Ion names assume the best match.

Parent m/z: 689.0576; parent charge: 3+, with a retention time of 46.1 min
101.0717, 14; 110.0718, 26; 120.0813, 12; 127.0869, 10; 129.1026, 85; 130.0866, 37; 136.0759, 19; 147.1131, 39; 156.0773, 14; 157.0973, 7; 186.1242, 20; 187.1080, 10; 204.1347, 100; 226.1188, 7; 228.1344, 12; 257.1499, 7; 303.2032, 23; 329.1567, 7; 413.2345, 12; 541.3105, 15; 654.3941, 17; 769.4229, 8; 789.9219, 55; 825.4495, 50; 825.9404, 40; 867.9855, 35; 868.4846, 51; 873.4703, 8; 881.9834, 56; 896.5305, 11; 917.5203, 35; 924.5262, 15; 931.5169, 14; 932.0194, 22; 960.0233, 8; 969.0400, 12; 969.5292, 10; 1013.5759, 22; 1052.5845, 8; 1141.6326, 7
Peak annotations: y2+ = 204.1347, y1-H2O+ = 129.1026, b16++ = 881.9834, b14++ = 789.9219, y1+ = 147.1131, y1-NH3+ = 130.0866, y18-H2O++ = 917.5203, y3+ = 303.2032, y10+ = 1013.5759, b17++ isotope = 932.0194, y2-H2O+ = 186.1242, b5+ = 654.3941, b8+ = 924.5262, b4+ = 541.3105, b17++ = 931.5169, b2-H2O++ = 156.0773, immonium Q = 101.0717, b7++ = 413.2345, internal LN = 228.1344, a8+ = 896.5305, y2-NH3+ = 187.1080, b18++ = 960.0233, b16-NH3++ = 873.4703, b9+ = 1052.5845, b2+ = 329.1567, y11+ = 1141.6326, internal GV = 157.0973, internal QP = 226.1188
Peptide matches:
1. [Carbamidomethyl]-RDVLLNGVQPSRADALVGK | possible, 45%
2. RD[Carbamidomethyl]VLLNGVQPSRADALVGK | unlikely, 20%
Observed mass: 2064.151 Da

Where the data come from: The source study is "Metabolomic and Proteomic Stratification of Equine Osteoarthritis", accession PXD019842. Organism(s): Equus caballus. Experimental condition: material: synovial fluid; extract: ProteoMiner depleted. Proteolysis was carried out with trypsin. For these measurements the instrument was Q Exactive.